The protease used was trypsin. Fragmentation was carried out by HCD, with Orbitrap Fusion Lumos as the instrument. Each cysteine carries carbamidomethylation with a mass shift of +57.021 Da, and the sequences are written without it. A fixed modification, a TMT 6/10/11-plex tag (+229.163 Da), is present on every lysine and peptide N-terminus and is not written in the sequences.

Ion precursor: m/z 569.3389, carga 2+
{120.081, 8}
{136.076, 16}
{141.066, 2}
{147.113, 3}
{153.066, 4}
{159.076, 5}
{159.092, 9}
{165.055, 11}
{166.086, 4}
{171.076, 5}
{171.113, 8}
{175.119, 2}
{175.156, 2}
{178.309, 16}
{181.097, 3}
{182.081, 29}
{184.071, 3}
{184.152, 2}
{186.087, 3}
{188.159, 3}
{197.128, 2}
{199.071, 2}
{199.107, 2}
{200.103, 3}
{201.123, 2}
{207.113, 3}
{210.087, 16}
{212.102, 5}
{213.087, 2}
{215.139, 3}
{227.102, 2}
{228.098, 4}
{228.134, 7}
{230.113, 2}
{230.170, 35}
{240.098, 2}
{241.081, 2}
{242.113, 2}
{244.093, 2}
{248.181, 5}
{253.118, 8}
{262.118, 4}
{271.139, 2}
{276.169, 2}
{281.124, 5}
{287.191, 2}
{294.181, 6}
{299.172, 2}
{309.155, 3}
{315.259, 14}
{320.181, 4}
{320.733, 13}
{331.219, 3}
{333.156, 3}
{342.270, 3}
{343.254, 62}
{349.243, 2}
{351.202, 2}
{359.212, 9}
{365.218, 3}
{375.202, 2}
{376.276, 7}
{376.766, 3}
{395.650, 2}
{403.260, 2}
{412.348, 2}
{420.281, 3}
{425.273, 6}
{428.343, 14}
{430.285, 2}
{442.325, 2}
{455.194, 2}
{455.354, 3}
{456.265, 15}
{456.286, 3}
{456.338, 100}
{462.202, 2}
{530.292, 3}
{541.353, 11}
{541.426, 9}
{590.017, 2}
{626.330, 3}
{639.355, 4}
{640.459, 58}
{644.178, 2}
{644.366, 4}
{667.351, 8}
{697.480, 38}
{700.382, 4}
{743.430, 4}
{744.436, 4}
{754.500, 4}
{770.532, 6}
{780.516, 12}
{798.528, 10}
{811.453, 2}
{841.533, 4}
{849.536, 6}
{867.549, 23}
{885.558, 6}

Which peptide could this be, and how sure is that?
LIIAGTSAY
Estimated probability: 0.99

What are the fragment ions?
m/z 182.081: y1+
m/z 253.118: y2+
m/z 343.254: b1+
m/z 456.338: b2+
m/z 640.459: b4+
m/z 697.480: b5+
m/z 798.528: b6+
m/z 885.558: b7+
m/z 780.516: b6-H2O+
m/z 867.549: b7-H2O+
m/z 315.259: a1+
m/z 428.343: a2+
m/z 541.426: a3+
m/z 770.532: a6+
m/z 141.066: internal GT-H2O
m/z 159.076: internal GT
m/z 212.102: internal AGT-H2O
m/z 230.113: internal AGT
m/z 136.076: imm(Y)
m/z 230.170: whole tag